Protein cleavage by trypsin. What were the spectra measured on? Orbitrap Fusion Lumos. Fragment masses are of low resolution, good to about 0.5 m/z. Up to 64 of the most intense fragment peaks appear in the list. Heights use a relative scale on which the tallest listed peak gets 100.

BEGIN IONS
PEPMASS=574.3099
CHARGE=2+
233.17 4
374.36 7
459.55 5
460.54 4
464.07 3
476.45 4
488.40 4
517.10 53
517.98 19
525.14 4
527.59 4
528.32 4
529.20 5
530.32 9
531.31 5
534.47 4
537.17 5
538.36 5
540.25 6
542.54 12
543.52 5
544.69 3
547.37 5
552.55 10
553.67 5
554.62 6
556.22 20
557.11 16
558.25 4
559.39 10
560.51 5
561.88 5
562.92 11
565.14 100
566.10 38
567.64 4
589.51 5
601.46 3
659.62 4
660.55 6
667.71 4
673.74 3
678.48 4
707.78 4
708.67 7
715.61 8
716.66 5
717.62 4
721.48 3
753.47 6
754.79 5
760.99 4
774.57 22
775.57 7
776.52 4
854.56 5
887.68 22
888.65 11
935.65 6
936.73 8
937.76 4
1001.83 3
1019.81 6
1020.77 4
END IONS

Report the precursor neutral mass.
1146.605 Da, which is the difference m/z − 1.00728 multiplied by 2.

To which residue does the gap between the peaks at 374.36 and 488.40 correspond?
Observed 114.04, residue mass 114.04, matched to asparagine (N).

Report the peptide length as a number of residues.
The peptide has 11 residues.

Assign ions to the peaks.
476.45: y5
589.51: y6
660.55: y7
774.57: y8
887.68: y9
374.36: b3
488.40: b4
559.39: b5
542.54: b5-NH3
233.17: a2
565.14: parent-H2O²⁺
543.52: b5-NH3 13C
775.57: y8 13C
888.65: y9 13C

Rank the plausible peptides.
M[Oxidation]IINALNSGAK
ID confidence: confident, 98%